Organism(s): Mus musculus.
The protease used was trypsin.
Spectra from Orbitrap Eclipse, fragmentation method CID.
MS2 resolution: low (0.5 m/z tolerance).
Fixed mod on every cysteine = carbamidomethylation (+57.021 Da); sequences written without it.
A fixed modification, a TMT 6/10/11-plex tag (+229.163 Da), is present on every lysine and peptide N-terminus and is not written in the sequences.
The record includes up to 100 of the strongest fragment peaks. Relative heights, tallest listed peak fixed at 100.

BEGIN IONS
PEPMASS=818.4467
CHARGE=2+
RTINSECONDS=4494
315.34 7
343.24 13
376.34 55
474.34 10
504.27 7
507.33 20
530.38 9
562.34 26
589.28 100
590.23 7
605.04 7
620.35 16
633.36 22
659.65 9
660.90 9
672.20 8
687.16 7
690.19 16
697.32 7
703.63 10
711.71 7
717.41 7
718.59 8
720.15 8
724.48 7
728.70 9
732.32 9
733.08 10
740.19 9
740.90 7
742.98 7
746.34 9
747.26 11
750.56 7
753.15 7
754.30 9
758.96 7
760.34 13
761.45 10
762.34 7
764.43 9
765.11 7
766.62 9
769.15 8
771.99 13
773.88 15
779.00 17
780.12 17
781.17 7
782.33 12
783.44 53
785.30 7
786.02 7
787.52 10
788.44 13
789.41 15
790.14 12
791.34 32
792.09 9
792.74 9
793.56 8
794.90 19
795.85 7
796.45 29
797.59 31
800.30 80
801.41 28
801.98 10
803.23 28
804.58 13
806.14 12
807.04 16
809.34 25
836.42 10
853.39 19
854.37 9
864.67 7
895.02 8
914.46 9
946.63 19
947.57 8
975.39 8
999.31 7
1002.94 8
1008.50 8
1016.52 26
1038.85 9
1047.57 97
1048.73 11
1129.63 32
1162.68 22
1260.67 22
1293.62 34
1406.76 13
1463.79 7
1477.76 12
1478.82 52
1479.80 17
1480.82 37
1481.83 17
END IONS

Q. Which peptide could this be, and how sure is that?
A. LMDTYYLMK
How sure: firm, 99%

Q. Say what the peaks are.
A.
315.34	a1
343.24	b1
376.34	y1
474.34	b2
507.33	y2
589.28	b3
590.23	b3 M+1
620.35	y3
783.44	y4
809.34	prec-H2O++
853.39	b5
854.37	b5 M+1
946.63	y5
947.57	y5 M+1
1016.52	b6
1047.57	y6
1048.73	y6 M+1
1129.63	b7
1162.68	y7
1260.67	b8
1293.62	y8